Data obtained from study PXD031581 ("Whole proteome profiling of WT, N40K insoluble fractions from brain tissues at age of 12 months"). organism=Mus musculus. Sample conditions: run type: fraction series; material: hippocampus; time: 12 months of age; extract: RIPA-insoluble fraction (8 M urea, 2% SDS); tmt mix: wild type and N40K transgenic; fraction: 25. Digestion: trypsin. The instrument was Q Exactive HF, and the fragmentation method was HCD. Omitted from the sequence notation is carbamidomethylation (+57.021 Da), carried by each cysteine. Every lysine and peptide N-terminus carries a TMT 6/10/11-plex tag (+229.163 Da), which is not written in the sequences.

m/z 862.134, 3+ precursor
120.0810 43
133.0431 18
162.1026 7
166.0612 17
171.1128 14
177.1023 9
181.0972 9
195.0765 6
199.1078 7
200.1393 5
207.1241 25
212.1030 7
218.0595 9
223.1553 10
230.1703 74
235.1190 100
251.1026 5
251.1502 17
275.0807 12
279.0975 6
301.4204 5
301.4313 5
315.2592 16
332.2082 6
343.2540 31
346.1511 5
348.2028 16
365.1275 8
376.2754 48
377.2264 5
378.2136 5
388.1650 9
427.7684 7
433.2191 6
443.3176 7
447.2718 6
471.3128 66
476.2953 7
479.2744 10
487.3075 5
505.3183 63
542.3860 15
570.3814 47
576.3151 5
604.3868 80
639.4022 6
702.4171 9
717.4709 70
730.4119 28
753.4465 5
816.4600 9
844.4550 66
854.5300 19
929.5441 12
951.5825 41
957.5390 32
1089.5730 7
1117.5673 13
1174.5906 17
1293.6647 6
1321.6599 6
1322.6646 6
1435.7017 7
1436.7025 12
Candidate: LQVCNLCGFNPTPHLVEK [0.99]
Chemical formula: C109[13C]8H188N28[15N]2O31S2 | Theoretical neutral mass: 2583.3707 Da | Matched intensity: 91% | Bonds covered: 16 of 17 | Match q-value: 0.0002 | Protein match: Protein bassoon (Bsn, O88737) | Position in protein: 489-506 | Organism: Mus musculus | Order not shown by the fragments: P11-T12
Ion assignments: 120.0810 [imm(F)] | 133.0431 [imm(C(cam))] | 171.1128 [internal PT-CO] | 181.0972 [internal PT-H2O] | 199.1078 [internal PT] | 207.1241 [internal PH-CO] | 212.1030 [internal NP] | 218.0595 [internal CG] | 223.1553 [internal HL-CO] | 230.1703 [intact tag] | 235.1190 [internal PH] | 251.1502 [internal HL] | 275.0807 [internal CN] | 315.2592 [a1] | 343.2540 [b1] | 348.2028 [internal PHL] | 365.1275 [internal CGF] | 376.2754 [y1] | 388.1650 [internal QVC] | 427.7684 [y5²⁺] | 433.2191 [internal PTPH] | 443.3176 [a2] | 447.2718 [internal PHLV] | 471.3128 [b2] | 476.2953 [y6²⁺] | 487.3075 [y2-H2O] | 505.3183 [y2] | 542.3860 [a3] | 570.3814 [b3] | 576.3151 [internal PHLVE] | 604.3868 [y3] | 702.4171 [a4] | 717.4709 [y4] | 730.4119 [b4] | 816.4600 [a5] | 844.4550 [b5] | 854.5300 [y5] | 929.5441 [a6] | 951.5825 [y6] | 957.5390 [b6] | 1089.5730 [a7] | 1117.5673 [b7] | 1174.5906 [b8] | 1293.6647 [a9] | 1321.6599 [b9] | 1322.6646 [b9 iso1] | 1435.7017 [b10] | 1436.7025 [b10 iso1]